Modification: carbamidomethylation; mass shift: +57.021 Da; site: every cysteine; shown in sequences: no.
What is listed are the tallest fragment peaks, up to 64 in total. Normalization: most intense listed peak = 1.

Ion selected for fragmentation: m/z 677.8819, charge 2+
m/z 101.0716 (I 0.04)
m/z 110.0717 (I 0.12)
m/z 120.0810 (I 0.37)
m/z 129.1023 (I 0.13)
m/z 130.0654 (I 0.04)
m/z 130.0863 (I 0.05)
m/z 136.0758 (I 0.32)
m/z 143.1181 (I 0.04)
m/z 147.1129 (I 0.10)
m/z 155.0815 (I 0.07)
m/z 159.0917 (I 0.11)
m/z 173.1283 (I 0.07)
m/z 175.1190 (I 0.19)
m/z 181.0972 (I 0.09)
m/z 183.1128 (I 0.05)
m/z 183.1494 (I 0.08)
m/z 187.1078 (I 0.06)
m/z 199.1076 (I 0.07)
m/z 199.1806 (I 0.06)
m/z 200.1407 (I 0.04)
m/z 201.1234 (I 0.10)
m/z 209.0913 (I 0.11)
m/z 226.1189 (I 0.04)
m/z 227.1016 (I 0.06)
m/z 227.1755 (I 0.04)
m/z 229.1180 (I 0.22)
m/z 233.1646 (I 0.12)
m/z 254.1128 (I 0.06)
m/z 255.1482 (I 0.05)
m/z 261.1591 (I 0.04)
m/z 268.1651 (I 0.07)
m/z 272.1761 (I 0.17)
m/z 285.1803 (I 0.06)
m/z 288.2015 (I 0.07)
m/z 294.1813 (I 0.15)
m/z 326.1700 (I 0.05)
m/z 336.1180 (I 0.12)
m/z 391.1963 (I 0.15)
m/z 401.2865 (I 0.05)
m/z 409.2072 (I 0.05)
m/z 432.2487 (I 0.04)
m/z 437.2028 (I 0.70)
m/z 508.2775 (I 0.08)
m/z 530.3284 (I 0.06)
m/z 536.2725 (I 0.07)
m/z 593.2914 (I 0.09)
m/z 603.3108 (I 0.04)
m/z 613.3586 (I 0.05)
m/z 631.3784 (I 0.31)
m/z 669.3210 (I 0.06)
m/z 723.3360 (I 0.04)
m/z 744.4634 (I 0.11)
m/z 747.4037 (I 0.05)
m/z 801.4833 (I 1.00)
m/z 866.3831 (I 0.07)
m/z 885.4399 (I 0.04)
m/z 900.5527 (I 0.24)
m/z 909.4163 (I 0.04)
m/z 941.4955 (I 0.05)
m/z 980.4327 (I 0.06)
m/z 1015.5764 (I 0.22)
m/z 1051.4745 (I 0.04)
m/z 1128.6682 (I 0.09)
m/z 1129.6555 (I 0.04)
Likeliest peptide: EPLDVGITEIIR
Confidence: 99%
Formula: C60H103N15O20
Source protein: CLIP domain-containing serine protease (PSYICH_LOCUS7496, A0A9P0CQC8)
Position in protein: 194-205
Taxon: Psylliodes chrysocephalus
Observed mass: 1353.749 Da
What each peak is:
m/z 101.0716 (I 0.04) [?]
m/z 110.0717 (I 0.12) [?]
m/z 120.0810 (I 0.37) [?]
m/z 129.1023 (I 0.13) [?]
m/z 130.0654 (I 0.04) [?]
m/z 130.0863 (I 0.05) [?]
m/z 136.0758 (I 0.32) [?]
m/z 143.1181 (I 0.04) [?]
m/z 147.1129 (I 0.10) [?]
m/z 155.0815 (I 0.07) [?]
m/z 159.0917 (I 0.11) [?]
m/z 173.1283 (I 0.07) [?]
m/z 175.1190 (I 0.19) [y(1)]
m/z 181.0972 (I 0.09) [?]
m/z 183.1128 (I 0.05) [?]
m/z 183.1494 (I 0.08) [?]
m/z 187.1078 (I 0.06) [?]
m/z 199.1076 (I 0.07) [a(2)]
m/z 199.1806 (I 0.06) [int(II-CO)]
m/z 200.1407 (I 0.04) [?]
m/z 201.1234 (I 0.10) [int(LD-CO)]
m/z 209.0913 (I 0.11) [b(2)-H2O]
m/z 226.1189 (I 0.04) [?]
m/z 227.1016 (I 0.06) [b(2)]
m/z 227.1755 (I 0.04) [int(II)]
m/z 229.1180 (I 0.22) [int(LD)]
m/z 233.1646 (I 0.12) [?]
m/z 254.1128 (I 0.06) [?]
m/z 255.1482 (I 0.05) [?]
m/z 261.1591 (I 0.04) [?]
m/z 268.1651 (I 0.07) [?]
m/z 272.1761 (I 0.17) [?]
m/z 285.1803 (I 0.06) [?]
m/z 288.2015 (I 0.07) [y(2)]
m/z 294.1813 (I 0.15) [?]
m/z 326.1700 (I 0.05) [int(PLD)]
m/z 336.1180 (I 0.12) [?]
m/z 391.1963 (I 0.15) [?]
m/z 401.2865 (I 0.05) [y(3)]
m/z 409.2072 (I 0.05) [?]
m/z 432.2487 (I 0.04) [?]
m/z 437.2028 (I 0.70) [b(4)-H2O]
m/z 508.2775 (I 0.08) [?]
m/z 530.3284 (I 0.06) [y(4)]
m/z 536.2725 (I 0.07) [b(5)-H2O]
m/z 593.2914 (I 0.09) [b(6)-H2O]
m/z 603.3108 (I 0.04) [?]
m/z 613.3586 (I 0.05) [y(11)++]
m/z 631.3784 (I 0.31) [y(5)]
m/z 669.3210 (I 0.06) [?]
m/z 723.3360 (I 0.04) [?]
m/z 744.4634 (I 0.11) [y(6)]
m/z 747.4037 (I 0.05) [?]
m/z 801.4833 (I 1.00) [y(7)]
m/z 866.3831 (I 0.07) [?]
m/z 885.4399 (I 0.04) [?]
m/z 900.5527 (I 0.24) [y(8)]
m/z 909.4163 (I 0.04) [?]
m/z 941.4955 (I 0.05) [?]
m/z 980.4327 (I 0.06) [?]
m/z 1015.5764 (I 0.22) [y(9)]
m/z 1051.4745 (I 0.04) [?]
m/z 1128.6682 (I 0.09) [y(10)]
m/z 1129.6555 (I 0.04) [?]

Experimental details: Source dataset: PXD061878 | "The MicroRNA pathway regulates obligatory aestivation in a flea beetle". Taxon: Psylliodes chrysocephalus. Sample details: material: whole body, adult females (pool of 4). Proteolytic enzyme: trypsin. Fragment spectra were generated by HCD and measured on Q Exactive.